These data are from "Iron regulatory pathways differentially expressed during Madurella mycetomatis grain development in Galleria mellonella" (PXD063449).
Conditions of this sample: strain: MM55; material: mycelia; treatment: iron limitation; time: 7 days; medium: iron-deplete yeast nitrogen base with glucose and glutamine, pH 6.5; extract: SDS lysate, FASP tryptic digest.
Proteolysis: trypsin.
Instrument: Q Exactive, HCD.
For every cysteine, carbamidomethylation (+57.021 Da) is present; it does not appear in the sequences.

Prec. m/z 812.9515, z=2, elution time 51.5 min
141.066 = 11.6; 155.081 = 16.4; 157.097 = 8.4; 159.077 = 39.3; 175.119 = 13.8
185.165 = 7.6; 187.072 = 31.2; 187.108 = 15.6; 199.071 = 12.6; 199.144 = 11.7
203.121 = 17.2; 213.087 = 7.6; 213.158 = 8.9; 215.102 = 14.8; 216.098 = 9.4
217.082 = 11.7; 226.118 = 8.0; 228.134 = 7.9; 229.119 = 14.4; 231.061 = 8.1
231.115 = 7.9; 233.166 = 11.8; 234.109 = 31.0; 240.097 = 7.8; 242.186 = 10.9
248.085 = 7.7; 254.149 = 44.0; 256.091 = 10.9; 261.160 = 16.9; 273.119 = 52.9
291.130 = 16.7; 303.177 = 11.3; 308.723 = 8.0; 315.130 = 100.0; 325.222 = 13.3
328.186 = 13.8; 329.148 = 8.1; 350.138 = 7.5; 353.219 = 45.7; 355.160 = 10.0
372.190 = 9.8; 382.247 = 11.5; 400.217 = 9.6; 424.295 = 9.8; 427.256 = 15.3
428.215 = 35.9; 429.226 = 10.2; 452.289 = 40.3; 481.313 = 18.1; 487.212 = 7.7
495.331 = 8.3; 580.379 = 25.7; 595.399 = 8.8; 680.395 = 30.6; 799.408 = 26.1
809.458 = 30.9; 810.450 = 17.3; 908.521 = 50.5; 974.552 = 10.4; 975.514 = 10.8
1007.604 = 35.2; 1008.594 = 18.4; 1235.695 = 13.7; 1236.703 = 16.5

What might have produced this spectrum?
GEQLKPGVVVIDVGTN
Probability: 99%

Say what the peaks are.
234.11: y2
291.13: y3
187.07: b2
315.13: b3
428.22: b4
809.46: b8
908.52: b9
1235.70: b12
216.10: y2-H2O
217.08: y2-NH3
273.12: y3-H2O
372.19: y4-H2O
487.21: y5-H2O
159.08: a2
400.22: a4
155.08: internal PG
157.10: internal GV
185.17: internal VI-CO
187.11: internal DV-CO
199.14: internal VV
213.16: internal VI
215.10: internal DV
229.12: internal ID
242.19: internal LK
254.15: internal PGV
328.19: internal VID
353.22: internal PGVV
382.25: internal KPGV
427.26: internal VVID
452.29: internal PGVVV
1236.70: b12 isotope

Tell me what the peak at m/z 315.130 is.
m/z 315.130 is labelled b3, which refers to the first 3 residues (GEQ), charge 1+.

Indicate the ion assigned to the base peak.
m/z 315.130: b3, the first 3 residues (GEQ), charge 1+.